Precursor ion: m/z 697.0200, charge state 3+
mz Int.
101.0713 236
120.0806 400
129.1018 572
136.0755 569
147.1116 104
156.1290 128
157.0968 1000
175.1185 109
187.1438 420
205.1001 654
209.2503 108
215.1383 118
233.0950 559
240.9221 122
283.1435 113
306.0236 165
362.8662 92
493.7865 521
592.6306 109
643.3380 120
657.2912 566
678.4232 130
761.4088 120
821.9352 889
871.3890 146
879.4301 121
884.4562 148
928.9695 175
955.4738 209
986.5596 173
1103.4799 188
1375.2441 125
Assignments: {"Q immonium": 101.0713, "y1-H2O+": 129.1018, "y1+": 147.1116, "a2+": 205.1001, "b2+": 233.0950, "y8++": 493.7865, "internal PNSRSD": 657.2912, "y6+": 761.4088, "y14++": 821.9352, "y15++": 879.4301, "y16++": 928.9695, "y8+": 986.5596, "b10+": 1103.4799}
Candidate: TMVDPNSRSDPKLQELMK
How sure: probable
Other candidates: none found
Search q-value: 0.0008 | Protein match: Alpha-parvin (PARVA, Q9NVD7) | Organism: Homo sapiens | Stretches of unproven order: T1-M2, P5-D10, P11-K12, L13-M17

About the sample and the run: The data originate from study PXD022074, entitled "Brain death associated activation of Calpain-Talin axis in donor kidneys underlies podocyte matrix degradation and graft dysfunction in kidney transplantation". Organism(s): Homo sapiens. The sample: run type: fraction series; material: kidney cortex biopsy, pooled; fraction: gel slice 15. The proteins were cleaved with trypsin. Measured on Q Exactive HF.